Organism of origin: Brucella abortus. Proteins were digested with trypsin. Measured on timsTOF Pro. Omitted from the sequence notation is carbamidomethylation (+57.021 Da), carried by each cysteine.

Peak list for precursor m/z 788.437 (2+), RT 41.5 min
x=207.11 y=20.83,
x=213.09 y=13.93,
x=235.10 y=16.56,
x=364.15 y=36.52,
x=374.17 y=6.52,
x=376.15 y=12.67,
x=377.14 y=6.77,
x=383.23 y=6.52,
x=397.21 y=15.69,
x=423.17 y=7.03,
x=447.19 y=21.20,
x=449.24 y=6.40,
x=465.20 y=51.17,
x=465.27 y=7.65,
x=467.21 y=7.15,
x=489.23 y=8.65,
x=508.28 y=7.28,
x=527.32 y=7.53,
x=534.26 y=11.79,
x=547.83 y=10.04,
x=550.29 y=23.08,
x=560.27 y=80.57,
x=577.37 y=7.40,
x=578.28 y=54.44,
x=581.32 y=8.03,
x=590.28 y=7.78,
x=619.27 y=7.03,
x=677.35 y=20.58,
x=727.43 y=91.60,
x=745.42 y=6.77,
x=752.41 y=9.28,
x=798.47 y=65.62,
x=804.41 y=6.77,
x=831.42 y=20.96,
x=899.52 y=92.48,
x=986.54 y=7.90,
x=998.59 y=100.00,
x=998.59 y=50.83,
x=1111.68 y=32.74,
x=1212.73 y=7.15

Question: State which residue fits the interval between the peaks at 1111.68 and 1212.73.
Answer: A residue mass of 101.05, that of threonine (T), matches the observed gap of 101.05.

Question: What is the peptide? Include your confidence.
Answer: AYETIVTAPLGELAK - 0.99

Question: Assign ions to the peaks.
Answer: {"y7": 727.43, "y8": 798.47, "y9": 899.52, "y10": 998.59, "y11": 1111.68, "y12": 1212.73, "b2": 235.10, "b3": 364.15, "b4": 465.20, "b5": 578.28, "b6": 677.35, "y11-17^2+": 547.83, "b4-18": 447.19, "b5-18": 560.27, "b8-18": 831.42, "a2": 207.11, "a5": 550.29, "internal TAPL": 383.23, "internal PLGELA": 581.32}

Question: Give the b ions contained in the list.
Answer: b2, b3, b4, b5 and b6.

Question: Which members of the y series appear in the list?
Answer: y7, y8, y9, y10, y11 and y12.

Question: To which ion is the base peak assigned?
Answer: Peak m/z 998.59 -> y10: the last 10 residues (VTAPLGELAK), charge 1+.